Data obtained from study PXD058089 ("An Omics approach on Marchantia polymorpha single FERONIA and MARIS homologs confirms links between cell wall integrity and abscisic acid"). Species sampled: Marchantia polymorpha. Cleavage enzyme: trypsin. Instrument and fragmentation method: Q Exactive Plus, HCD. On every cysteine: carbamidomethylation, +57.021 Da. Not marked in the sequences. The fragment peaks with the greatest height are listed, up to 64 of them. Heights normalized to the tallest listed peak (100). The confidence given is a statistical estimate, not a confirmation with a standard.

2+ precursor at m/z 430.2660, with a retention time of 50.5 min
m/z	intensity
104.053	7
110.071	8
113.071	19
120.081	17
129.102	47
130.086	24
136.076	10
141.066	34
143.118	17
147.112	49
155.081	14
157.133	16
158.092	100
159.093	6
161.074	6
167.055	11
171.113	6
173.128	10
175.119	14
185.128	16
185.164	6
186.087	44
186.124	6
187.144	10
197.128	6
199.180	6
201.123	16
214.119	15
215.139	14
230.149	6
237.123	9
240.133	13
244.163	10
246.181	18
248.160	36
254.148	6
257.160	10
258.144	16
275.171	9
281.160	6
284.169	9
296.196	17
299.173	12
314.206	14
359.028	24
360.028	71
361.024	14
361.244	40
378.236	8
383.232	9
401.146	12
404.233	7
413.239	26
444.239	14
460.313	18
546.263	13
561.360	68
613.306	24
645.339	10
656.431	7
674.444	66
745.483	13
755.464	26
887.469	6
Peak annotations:
y1-H2O	129.10
y1-NH3	130.09
y1	147.11
int. AL-CO	157.13
a2	158.09
int. TV-CO	173.13
int. AL	185.13
b2	186.09
int. LT-CO	187.14
int. LT-H2O	197.13
int. TV	201.12
int. LT	215.14
y2-H2O	230.15
y2	248.16
b3-H2O	281.16
int. LTV-H2O	296.20
b3	299.17
int. LTV	314.21
y3	361.24
y4	460.31
y5	561.36
y6-H2O	656.43
y6	674.44
y7	745.48
Potential peptides:
* NALTVLTK [99%]
Elemental formula: C38H70N10O12
Precursor error: -0.0 ppm
Intensity explained: 54%
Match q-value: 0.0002
Precursor neutral mass: 858.517 Da
Order not fixed by the main ion series: none